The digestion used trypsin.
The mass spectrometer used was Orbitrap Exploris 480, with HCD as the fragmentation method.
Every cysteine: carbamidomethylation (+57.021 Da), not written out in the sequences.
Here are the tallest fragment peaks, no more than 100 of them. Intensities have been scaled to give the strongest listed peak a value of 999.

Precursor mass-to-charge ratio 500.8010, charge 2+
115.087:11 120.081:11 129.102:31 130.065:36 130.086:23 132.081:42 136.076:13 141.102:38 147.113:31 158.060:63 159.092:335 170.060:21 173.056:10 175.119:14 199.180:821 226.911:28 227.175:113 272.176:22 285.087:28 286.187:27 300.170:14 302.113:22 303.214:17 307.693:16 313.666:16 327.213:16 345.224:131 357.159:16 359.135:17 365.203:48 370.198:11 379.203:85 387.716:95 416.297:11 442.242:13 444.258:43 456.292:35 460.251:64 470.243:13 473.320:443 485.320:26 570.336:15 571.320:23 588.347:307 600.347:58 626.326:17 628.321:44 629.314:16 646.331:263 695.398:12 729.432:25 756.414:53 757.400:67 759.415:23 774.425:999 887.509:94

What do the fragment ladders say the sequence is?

Since the precursor at m/z 500.8010 has charge 2+, its neutral mass is 999.587 Da.

From a start of water plus a proton (19.018), the y ions read from the C-terminal end:
y1 147.113: +128.095 = K
y2 303.214: +156.101 = R
y3 416.297: +113.083 = L/I
y4 473.320: +57.023 = G
y5 588.347: +115.027 = D
y6 774.425: +186.078 = W
y7 887.509: +113.084 = L/I
The gap from the last y ion to the whole peptide (MH+) is 113.09, which corresponds to L/I

The peptide in the match is LIWDGLRK, at 999.587 Da by calculation. Caveat: nothing in these steps tells L from I.

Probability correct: 0.99
Peak labels:
- 774.43: y6
- 199.18: a2
- 473.32: y4
- 159.09: imm(W)
- 588.35: y5
- 227.18: b2
- 387.72: y6++
- 887.51: y7
- 379.20: y6-NH3++
- 757.40: y6-NH3
- 756.41: y6-H2O
- 444.26: y7++
- 456.29: y4-NH3
- 147.11: y1
- 129.10: y1-H2O
- 286.19: y2-NH3
- 130.09: y1-NH3
- 571.32: y5-NH3
- 272.18: internal IW-CO
- 302.11: internal WD
- 359.14: internal WDG
- 303.21: y2
- 327.21: internal GLR
- 570.34: y5-H2O
- 300.17: internal IW
- 442.24: internal DGLR
- 416.30: y3
- 173.06: internal DG